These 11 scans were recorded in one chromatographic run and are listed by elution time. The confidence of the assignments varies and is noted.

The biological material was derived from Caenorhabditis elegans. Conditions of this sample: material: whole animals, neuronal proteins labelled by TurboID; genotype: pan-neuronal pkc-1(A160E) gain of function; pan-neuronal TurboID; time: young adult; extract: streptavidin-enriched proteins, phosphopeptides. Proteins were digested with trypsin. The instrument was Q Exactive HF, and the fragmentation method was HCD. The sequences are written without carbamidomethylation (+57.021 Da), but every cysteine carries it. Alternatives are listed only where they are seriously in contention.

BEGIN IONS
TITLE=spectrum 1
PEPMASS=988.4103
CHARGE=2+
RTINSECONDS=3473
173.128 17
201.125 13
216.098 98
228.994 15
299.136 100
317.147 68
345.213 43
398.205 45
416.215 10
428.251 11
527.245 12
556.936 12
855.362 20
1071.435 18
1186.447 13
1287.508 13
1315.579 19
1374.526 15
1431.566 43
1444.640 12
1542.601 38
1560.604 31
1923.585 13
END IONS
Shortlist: {"SQTVEGSTDSEGGGGTT(+79.97)PTK": "good, 95%", "SQTVEGSTDSEGGGGT(+79.97)TPTK": "speculative, 5%"}
The peaks do not settle the modification site.
Chemical formula: C74H123N22O39P
Source protein: Triple functional domain protein (unc-73, H2KYM4)
Location: 4-23
What each peak is for the first candidate: internal TV-CO = 173.128, internal TV = 201.125, b2 = 216.098, b3-H2O = 299.136, b3 = 317.147, y3 = 345.213, b4-H2O = 398.205, b4 = 416.215, y4-H3PO4 = 428.251, b5-H2O = 527.245, y9 = 855.362, y11 = 1071.435, y13 = 1287.508, y15 = 1431.566, y16-H2O = 1542.601, y16 = 1560.604

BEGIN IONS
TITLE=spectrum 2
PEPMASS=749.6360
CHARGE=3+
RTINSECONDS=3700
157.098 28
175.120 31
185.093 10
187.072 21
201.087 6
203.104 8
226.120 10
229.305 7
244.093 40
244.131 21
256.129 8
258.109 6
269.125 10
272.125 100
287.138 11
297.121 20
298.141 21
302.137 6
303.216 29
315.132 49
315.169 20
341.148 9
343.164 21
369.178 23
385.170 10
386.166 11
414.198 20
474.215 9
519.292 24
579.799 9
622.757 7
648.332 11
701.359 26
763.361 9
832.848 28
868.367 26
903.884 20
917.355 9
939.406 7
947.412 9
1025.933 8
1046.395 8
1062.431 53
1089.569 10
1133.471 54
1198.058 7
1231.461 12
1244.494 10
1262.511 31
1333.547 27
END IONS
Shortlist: {"VGDAAATTEAEADS(+79.97)DDESEKR": "firm, 99%"}
Chemical formula: C84H136N25O45P
Source protein: Phosphatidylserine synthase (pssy-1, Q09643)
Location: 36-56
What each peak is: b2 = 157.098, y1 = 175.120, internal TT-H2O = 185.093, internal DA = 187.072, internal EA = 201.087, internal TT = 203.104, internal GDA = 244.093, a3 = 244.131, internal DAA = 258.109, b3 = 272.125, internal TEA = 302.137, y2 = 303.216, internal GDAA = 315.132, a4 = 315.169, b4 = 343.164, b5 = 414.198, y8-H3PO4++ = 474.215, y4 = 519.292, y5 = 648.332, y6 = 763.361, y15-H3PO4++ = 832.848, y16-H3PO4++ = 868.367, y17-H3PO4++ = 903.884, y16++ = 917.355, y18-H3PO4++ = 939.406, y8-H3PO4 = 947.412, y9-H3PO4 = 1062.431, y10-H3PO4 = 1133.471, y10 = 1231.461, y11-H3PO4 = 1262.511, y12-H3PO4 = 1333.547

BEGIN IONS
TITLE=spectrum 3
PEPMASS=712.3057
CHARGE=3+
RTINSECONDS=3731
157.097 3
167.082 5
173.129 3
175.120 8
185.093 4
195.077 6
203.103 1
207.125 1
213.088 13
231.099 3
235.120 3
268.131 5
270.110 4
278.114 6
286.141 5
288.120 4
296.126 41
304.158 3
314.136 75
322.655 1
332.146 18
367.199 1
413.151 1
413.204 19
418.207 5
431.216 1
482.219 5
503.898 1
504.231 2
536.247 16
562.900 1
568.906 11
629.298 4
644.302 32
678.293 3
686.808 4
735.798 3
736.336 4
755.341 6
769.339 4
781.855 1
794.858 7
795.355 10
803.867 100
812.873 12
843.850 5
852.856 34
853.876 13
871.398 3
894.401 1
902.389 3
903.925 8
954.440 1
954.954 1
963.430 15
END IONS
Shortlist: {"(+42.01)-STTVPHDRTETGS(+79.97)PENER": "good, 85%", "(+42.01)-STTVPHDRTET(+79.97)GSPENER": "speculative, 10%"}
The peaks do not settle the modification site.
Chemical formula: C82H132N27O38P
Source protein: NadR/Ttd14 AAA domain-containing protein (unc-132, Q95ZK4)
Location: 27-44
What each peak is for the first candidate: y1 = 175.120, a2 = 203.103, internal PH-CO = 207.125, b2-H2O = 213.088, b2 = 231.099, internal PH = 235.120, internal ETG-H2O = 270.110, internal ETG = 288.120, b3-H2O = 314.136, y5++ = 322.655, b3 = 332.146, b4-H2O = 413.204, y3 = 418.207, b4 = 431.216, y11-H3PO4++ = 629.298, y5 = 644.302, y12-H3PO4++ = 686.808, y12++ = 735.798, internal PHDRTE = 736.336, y13-H3PO4++ = 755.341, y14-H3PO4++ = 803.867, y14-H2O++ = 843.850, y14++ = 852.856, y8-H3PO4 = 871.398, y15++ = 902.389, y16-H3PO4++ = 903.925, y17-H3PO4++ = 954.440

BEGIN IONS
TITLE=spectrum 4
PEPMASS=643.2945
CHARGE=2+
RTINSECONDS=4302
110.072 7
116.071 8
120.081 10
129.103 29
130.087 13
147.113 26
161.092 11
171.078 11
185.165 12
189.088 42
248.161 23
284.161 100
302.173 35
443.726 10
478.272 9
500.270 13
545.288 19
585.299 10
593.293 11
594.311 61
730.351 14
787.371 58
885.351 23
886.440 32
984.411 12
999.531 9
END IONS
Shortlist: {"STLVGHDT(+79.97)FTK": "firm, 98%"}
Chemical formula: C53H85N14O21P
Source protein: Streptavidin (P22629)
Location: 146-156
What each peak is: imm(H) = 110.072, imm(F) = 120.081, y1-H2O = 129.103, y1-NH3 = 130.087, y1 = 147.113, a2 = 161.092, b2-H2O = 171.078, b2 = 189.088, y2 = 248.161, b3-H2O = 284.161, b3 = 302.173, y8-H3PO4++ = 443.726, y4-H3PO4 = 478.272, y9-H3PO4++ = 500.270, y5-H3PO4 = 593.293, precursor-H3PO4++ = 594.311, y6-H3PO4 = 730.351, y7-H3PO4 = 787.371, y7 = 885.351, y8-H3PO4 = 886.440, y9-H3PO4 = 999.531

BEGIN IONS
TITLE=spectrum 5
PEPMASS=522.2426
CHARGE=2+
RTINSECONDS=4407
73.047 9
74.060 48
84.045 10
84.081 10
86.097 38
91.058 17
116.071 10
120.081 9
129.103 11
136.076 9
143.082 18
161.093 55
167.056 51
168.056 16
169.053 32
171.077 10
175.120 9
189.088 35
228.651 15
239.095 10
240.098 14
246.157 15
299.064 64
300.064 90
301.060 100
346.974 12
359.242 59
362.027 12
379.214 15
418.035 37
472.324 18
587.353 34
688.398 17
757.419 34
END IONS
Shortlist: {"TSS(+79.97)TDILAR": "firm, 98%"}
Chemical formula: C39H71N12O19P
Source protein: Sentrin-specific protease (ulp-1, Q09353)
Location: 328-336
What each peak is: a1 = 74.060, imm(L/I) = 86.097, a2 = 161.093, b2-H2O = 171.077, y1 = 175.120, b2 = 189.088, y2 = 246.157, y3 = 359.242, y7-H3PO4++ = 379.214, y4 = 472.324, y5 = 587.353, y6 = 688.398, y7-H3PO4 = 757.419

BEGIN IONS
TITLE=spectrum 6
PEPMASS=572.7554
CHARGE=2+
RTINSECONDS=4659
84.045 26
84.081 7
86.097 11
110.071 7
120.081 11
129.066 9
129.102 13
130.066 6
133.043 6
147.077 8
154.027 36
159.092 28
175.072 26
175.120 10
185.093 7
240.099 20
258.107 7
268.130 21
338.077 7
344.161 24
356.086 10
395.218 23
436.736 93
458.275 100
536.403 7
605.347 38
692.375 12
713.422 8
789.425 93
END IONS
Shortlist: {"SST(+79.97)PSFPVSR": "firm, 98%"}
Chemical formula: C46H74N13O19P
Source protein: Tensin homolog (tns-1, H2L045)
Location: 993-1002
What each peak is: imm(F) = 120.081, a2 = 147.077, b2 = 175.072, y1 = 175.120, internal PS = 185.093, b3-H3PO4 = 258.107, b3-H2O = 338.077, b3 = 356.086, y7++ = 395.218, y8-H3PO4++ = 436.736, y4 = 458.275, y5 = 605.347, y6 = 692.375, y7 = 789.425

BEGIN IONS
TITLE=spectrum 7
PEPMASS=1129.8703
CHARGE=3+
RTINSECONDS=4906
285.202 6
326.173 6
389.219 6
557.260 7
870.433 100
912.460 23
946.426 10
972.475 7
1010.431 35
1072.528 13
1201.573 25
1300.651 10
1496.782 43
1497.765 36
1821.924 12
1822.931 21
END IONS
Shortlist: {"RKS(+79.97)ESENVPAASETPVEPVVETTPPASENQK": "tentative, 50%", "RKSES(+79.97)ENVPAASETPVEPVVETTPPASENQK": "tentative, 40%"}
The peaks do not settle the modification site.
Source protein: Nucleolar protein 16 (CELE_F49E2.5, A0A4V0IKJ7)
Location: 264-294
What each peak is for the first candidate: b2 = 285.202, internal PVE = 326.173, y3 = 389.219, internal PAASET = 557.260, y8 = 870.433, b8-H3PO4 = 912.460, b17++ = 946.426, b8 = 1010.431, y10 = 1072.528, y11 = 1201.573, y12 = 1300.651, y17 = 1821.924, y17 iso1 = 1822.931

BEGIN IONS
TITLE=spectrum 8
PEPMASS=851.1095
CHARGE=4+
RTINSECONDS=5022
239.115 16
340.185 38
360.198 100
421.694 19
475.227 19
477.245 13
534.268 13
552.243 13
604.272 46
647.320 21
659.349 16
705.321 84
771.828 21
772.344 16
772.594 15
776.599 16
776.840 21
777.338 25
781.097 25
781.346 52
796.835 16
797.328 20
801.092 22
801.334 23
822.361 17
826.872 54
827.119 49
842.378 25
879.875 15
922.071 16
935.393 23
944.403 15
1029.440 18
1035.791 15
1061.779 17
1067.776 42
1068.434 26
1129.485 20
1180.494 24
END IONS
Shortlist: {"S(+79.97)IPEIHTSPSEEQQSEHFESAEHTEDQGR": "tentative, 40%", "SIPEIHTS(+79.97)PSEEQQSEHFESAEHTEDQGR": "tentative, 40%", "SIPEIHT(+79.97)SPSEEQQSEHFESAEHTEDQGR": "speculative, 5%"}
The peaks do not settle the modification site.
Source protein: AO13 ankyrin (unc-44, Q17343)
Location: 1944-1972
What each peak is for the first candidate: internal HT = 239.115, internal IPE = 340.185, y3 = 360.198, y7++ = 421.694, y4 = 475.227, internal PEIH = 477.245, y5 = 604.272, b6-H3PO4 = 659.349, y6 = 705.321, y13++ = 771.828, y27++++ = 781.097, y27++++ iso1 = 781.346, b14++ = 822.361, y7 = 842.378, y15++ = 879.875, y16-NH3++ = 935.393, b10 = 1129.485, b20++ = 1180.494

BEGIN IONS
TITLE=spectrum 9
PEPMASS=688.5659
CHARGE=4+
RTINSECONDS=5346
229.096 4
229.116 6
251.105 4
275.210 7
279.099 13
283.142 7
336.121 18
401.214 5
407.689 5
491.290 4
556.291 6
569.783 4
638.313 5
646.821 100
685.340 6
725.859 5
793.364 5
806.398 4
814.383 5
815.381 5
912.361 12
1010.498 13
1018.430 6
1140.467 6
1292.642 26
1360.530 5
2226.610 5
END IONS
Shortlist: {"KQMS(+79.97)VEELDYGVPGQTTDTTTDKK": "good, 90%"}
Chemical formula: C112H184N29O47PS
Source protein: Nucleolar protein 16 (CELE_F49E2.5, A0A4V0IKJ7)
Location: 1059-1082
What each peak is: b4-H3PO4++ = 229.116, internal DY-CO = 251.105, y2 = 275.210, internal DY = 279.099, internal PGQ = 283.142, internal DYG = 336.121, b7-H3PO4++ = 407.689, y4 = 491.290, b5-H3PO4 = 556.291, y10++ = 569.783, y12-NH3++ = 638.313, y12++ = 646.821, b6-H3PO4 = 685.340, y15++ = 806.398, b7-H3PO4 = 814.383, b7 = 912.361, y9 = 1010.498, b9 = 1140.467, y12 = 1292.642, b11 = 1360.530

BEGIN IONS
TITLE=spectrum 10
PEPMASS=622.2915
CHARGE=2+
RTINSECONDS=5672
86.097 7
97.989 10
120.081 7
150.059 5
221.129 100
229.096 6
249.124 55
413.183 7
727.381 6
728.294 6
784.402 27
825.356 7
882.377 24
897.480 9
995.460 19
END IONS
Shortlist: {"TFLGPPYGS(+79.97)PK": "good, 90%"}
Chemical formula: C56H83N12O18P
Source protein: Uncharacterized protein B0303.7 (B0303.7, P34258)
Location: 407-417
What each peak is: imm(L/I) = 86.097, imm(F) = 120.081, a2 = 221.129, b2 = 249.124, y7++ = 413.183, y7-H3PO4 = 727.381, y8-H3PO4 = 784.402, y7 = 825.356, y8 = 882.377, y9-H3PO4 = 897.480, y9 = 995.460

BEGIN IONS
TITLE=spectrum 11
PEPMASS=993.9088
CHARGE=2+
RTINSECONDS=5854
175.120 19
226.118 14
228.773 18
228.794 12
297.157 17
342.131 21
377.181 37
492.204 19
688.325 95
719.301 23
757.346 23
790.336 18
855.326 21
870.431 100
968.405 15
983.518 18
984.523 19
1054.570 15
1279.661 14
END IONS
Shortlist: {"(-17.03)-QETST(+79.97)PQAILS(+79.97)PVDSDR": "fair, 65%", "(-17.03)-QETS(+79.97)TPQAILS(+79.97)PVDSDR": "speculative, 30%"}
The peaks do not settle the modification site.
Source protein: AO13 ankyrin (unc-44, Q17343)
Location: 6342-6358
What each peak is for the first candidate: y1 = 175.120, internal PQ = 226.118, internal PQA = 297.157, b3 = 342.131, y3 = 377.181, y4 = 492.204, y6 = 688.325, y7-H3PO4 = 757.346, y7 = 855.326, y8-H3PO4 = 870.431, y8 = 968.405, y9-H3PO4 = 983.518, y9-H3PO4 iso1 = 984.523, y10-H3PO4 = 1054.570, y12-H3PO4 = 1279.661